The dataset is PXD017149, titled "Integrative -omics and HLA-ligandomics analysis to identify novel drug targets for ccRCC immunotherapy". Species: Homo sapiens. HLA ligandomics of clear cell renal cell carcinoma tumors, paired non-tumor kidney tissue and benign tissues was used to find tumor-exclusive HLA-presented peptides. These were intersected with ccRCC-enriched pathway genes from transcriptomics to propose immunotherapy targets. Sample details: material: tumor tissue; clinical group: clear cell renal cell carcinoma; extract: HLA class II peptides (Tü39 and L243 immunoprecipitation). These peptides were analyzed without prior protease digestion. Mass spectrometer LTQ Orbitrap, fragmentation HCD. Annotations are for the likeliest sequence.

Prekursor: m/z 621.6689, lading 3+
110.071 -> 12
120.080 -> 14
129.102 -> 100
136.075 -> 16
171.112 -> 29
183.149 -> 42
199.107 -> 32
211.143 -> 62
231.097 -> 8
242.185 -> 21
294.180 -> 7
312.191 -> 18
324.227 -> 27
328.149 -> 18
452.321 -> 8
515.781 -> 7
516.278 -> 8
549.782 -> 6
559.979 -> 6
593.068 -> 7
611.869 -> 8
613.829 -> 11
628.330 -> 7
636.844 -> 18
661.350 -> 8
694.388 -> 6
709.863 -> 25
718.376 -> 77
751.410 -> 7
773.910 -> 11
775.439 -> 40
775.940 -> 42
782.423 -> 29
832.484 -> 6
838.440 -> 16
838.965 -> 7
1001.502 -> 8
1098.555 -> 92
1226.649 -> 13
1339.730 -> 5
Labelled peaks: y9^2 = 515.781, y11^2 +IE = 636.844, y12^2 +Y = 718.376, y13^2 +K = 782.423, y14^2 +L = 838.965, y11-NH3^2 = 628.330, y12-NH3^2 = 709.863, y13-NH3^2 = 773.910, imm. Y = 136.075, y9^2 isotope = 516.278
Proposed peptide: ADLKYIEACARRIVQN (prob. 90%)
Modifications: none; Formula: C80H135N25O24S; Monoisotopic mass: 1861.9833 Da; Matched intensity: 23%; Neutral mass: 1861.985 Da; Residues whose order the peaks leave open: A1-D2, I6-E7, A8-N16
Apparently also in the isolation window: TPLPLIKPYSGPRLPPD [z=3] - b2 = 199.107, y2 = 231.097, b3 = 312.191, y3 = 328.149, y6 = 694.388, y7 = 751.410, y8 = 838.440, y9 = 1001.502, y10 = 1098.555, y11 = 1226.649, y12 = 1339.730